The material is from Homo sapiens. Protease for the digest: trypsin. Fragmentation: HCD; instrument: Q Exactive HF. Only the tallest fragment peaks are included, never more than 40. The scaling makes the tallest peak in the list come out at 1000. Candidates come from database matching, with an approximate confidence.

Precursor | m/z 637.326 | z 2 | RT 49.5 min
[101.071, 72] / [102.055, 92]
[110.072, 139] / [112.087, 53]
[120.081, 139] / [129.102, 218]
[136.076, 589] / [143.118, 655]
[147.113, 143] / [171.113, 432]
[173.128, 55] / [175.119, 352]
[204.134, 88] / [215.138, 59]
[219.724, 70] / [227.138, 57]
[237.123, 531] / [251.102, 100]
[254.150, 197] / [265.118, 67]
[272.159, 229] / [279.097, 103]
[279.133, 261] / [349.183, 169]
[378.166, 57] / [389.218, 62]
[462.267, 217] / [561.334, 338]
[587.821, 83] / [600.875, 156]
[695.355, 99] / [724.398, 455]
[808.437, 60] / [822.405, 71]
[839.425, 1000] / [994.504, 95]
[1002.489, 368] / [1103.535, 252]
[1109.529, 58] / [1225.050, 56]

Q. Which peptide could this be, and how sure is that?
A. GITYN[Deamidated]YVISSR
Conf.: 99%

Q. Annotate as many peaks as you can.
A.
112.087 → Imm-R-NH3
136.076 → Imm-Y
143.118 → a2
171.113 → b2
175.119 → y1
215.138 → internal-IT
237.123 → internal-TY-CO
251.102 → internal-YN[Deamidated]-CO
254.150 → b3-H2O
265.118 → internal-TY
272.159 → b3
279.097 → internal-YN[Deamidated]
349.183 → y3
378.166 → internal-N[Deamidated]YV
462.267 → y4
561.334 → y5
724.398 → y6
822.405 → y7-NH3
839.425 → y7
1002.489 → y8
1103.535 → y9

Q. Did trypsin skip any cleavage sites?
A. None.

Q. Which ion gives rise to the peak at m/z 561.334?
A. m/z 561.334 = y5; the last 5 residues (VISSR), charge 1+.

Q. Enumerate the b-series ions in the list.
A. b2 and b3.